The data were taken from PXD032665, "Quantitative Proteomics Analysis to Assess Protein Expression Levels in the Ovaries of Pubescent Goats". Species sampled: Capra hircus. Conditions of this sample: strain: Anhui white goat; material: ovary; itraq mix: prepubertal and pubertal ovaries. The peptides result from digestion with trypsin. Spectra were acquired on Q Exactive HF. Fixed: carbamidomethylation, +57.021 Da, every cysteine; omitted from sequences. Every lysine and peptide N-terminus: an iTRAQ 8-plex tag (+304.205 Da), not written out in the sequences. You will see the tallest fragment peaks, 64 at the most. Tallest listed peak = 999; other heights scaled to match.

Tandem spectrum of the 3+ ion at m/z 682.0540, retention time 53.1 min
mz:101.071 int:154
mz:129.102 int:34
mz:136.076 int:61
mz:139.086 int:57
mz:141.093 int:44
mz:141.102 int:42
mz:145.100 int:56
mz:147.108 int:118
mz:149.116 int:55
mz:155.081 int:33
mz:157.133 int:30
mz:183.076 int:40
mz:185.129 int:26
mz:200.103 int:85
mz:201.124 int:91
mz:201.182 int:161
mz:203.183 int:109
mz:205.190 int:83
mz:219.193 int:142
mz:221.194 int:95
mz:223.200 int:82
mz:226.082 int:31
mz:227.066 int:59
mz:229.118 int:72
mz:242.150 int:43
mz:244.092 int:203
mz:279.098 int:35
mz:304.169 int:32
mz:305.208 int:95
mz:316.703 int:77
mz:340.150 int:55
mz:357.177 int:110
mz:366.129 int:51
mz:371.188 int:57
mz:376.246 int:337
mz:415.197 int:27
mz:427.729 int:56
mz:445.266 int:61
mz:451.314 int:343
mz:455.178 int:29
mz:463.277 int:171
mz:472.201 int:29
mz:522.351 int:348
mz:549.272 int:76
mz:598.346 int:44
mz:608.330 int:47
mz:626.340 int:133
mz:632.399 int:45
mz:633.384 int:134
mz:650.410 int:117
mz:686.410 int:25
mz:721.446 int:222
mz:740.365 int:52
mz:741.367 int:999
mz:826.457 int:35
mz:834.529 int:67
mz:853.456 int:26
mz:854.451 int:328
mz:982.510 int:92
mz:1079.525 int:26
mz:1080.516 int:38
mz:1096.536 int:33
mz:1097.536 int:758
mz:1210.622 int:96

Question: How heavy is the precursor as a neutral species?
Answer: 2043.140 Da = 3 × (m/z − 1.00728).

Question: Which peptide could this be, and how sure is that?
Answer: ASYDLQDLLAQAK
Posterior probability: 0.99

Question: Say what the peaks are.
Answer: 451.314: y(1) +K | 522.351: y(2) +A | 650.410: y(3) +Q | 721.446: y(4) +A | 834.529: y(5) +L | 376.246: b(1) +A | 463.277: b(2) +S | 626.340: b(3) +Y | 741.367: b(4) +D | 854.451: b(5) +L | 982.510: b(6) +Q | 1097.536: b(7) +D | 1210.622: b(8) +L | 632.399: y(3)-H2O | 633.384: y(3)-NH3 | 445.266: b(2)-H2O | 608.330: b(3)-H2O | 1079.525: b(7)-H2O | 1080.516: b(7)-NH3 | 598.346: a(3) | 826.457: a(5) | 157.133: internal LA-CO | 185.129: internal LA | 200.103: internal AQ | 201.124: internal DL-CO | 229.118: internal DL | 242.150: internal LQ | 244.092: internal QD | 279.098: internal YD | 357.177: internal DLQ | 366.129: internal SYD | 472.201: internal DLQD | 101.071: Q immonium | 136.076: Y immonium | 305.208: whole tag

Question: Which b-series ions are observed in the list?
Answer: b1, b2, b3, b4, b5, b6, b7 and b8.

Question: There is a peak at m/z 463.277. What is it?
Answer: The ion b(2) accounts for m/z 463.277: the first 2 residues (AS), charge 1+.

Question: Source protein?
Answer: Angiotensinogen (AGT, A0A452E545), residues 379 to 391; it is shared, with other genes numbering 2.